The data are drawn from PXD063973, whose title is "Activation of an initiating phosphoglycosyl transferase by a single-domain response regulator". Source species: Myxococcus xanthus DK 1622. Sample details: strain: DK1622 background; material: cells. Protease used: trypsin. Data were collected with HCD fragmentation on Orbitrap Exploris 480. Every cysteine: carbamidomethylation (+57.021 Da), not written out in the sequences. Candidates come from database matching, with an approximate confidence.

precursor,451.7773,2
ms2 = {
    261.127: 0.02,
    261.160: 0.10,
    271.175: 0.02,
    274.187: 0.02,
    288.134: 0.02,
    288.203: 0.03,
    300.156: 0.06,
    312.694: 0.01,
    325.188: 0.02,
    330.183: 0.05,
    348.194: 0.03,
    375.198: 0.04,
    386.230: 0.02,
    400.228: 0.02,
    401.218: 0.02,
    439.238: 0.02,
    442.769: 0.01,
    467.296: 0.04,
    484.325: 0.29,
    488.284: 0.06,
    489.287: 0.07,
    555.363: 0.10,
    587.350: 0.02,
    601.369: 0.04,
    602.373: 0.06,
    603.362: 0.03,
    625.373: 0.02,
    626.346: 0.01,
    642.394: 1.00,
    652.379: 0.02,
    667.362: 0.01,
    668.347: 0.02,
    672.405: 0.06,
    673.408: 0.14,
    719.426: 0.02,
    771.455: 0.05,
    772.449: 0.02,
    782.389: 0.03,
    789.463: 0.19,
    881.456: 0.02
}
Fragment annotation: y2 +LR (288.20) | y4 +PV (484.33) | y5 +A (555.36) | y6 +S (642.39) | y7 +F (789.46) | b2 +LF (261.16) | b3 +S (348.19) | y2-NH3 (271.18) | y4-NH3 (467.30) | y6-NH3 (625.37) | y6-H2O(2+) (312.69) | y7-H2O (771.46) | y7-H2O(2+) (386.23) | b3-H2O (330.18) | b4-H2O (401.22) | p-H2O(2+) (442.77)
Ranked matches:
#1 LFSAPVLR - 99%
Modifications: none
Molecular formula: C43H71N11O10
Theoretical neutral mass: 901.5385 Da
Bonds covered: 5 of 7
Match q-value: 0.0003
Organism: Myxococcus xanthus
Measured neutral mass: 901.540 Da
Order not fixed by the main ion series: P5-V6, L7-R8